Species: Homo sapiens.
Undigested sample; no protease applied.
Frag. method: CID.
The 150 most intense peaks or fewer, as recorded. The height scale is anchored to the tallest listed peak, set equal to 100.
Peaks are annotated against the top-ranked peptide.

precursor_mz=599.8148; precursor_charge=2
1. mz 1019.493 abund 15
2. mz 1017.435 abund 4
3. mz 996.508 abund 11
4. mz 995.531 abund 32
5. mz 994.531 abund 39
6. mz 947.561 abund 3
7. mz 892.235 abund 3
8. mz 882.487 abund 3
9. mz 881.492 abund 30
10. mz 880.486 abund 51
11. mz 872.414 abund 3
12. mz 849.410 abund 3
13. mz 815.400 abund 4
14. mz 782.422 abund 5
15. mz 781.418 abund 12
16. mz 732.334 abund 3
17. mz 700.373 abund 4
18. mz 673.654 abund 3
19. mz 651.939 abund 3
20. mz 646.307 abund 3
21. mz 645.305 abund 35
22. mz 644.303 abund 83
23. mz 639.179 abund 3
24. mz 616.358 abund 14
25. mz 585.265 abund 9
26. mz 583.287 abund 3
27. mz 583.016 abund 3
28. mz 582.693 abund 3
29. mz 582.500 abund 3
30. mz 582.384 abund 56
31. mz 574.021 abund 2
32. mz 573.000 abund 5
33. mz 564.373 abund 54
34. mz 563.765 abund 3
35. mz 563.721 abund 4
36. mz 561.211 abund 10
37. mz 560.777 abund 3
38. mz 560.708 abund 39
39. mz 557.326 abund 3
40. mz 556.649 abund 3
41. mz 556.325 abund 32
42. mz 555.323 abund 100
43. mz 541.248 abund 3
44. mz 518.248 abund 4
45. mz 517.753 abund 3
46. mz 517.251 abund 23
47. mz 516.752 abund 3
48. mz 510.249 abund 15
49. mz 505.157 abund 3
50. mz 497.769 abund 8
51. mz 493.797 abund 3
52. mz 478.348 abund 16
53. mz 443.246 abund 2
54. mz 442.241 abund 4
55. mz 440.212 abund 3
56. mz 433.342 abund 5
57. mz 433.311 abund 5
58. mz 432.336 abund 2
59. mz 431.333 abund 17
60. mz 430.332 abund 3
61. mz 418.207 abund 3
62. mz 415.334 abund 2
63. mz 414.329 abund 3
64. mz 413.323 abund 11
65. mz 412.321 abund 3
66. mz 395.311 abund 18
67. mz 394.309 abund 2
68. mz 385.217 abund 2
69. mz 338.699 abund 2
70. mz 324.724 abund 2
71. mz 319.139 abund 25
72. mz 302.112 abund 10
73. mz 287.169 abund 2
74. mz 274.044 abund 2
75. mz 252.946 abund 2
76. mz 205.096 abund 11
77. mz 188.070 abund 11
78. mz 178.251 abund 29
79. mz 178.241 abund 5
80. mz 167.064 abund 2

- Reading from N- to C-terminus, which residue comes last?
  Tryptophan, symbol W.

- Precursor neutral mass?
  1197.615 Da, calculated as (m/z − 1.00728) × 2.

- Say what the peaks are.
  205.096 is y1, 302.112 is y2-NH3, 319.139 is y2, 418.207 is y3, 440.212 is int(PEVN), 442.241 is b4, 443.246 is b4 13C, 497.769 is b9^2, 555.323 is b5, 556.325 is b5 13C, 557.326 is b5 13C2, 644.303 is y5, 645.305 is y5 13C, 646.307 is y5 13C2, 781.418 is b7, 782.422 is b7 13C, 872.414 is y7, 880.486 is b8, 881.492 is b8 13C, 882.487 is b8 13C2, 994.531 is b9, 995.531 is b9 13C

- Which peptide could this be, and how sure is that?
  RGIDIPEVNW
Certainty: confident
Also possible: n/a

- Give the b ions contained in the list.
  b4, b5, b7, b8 and b9.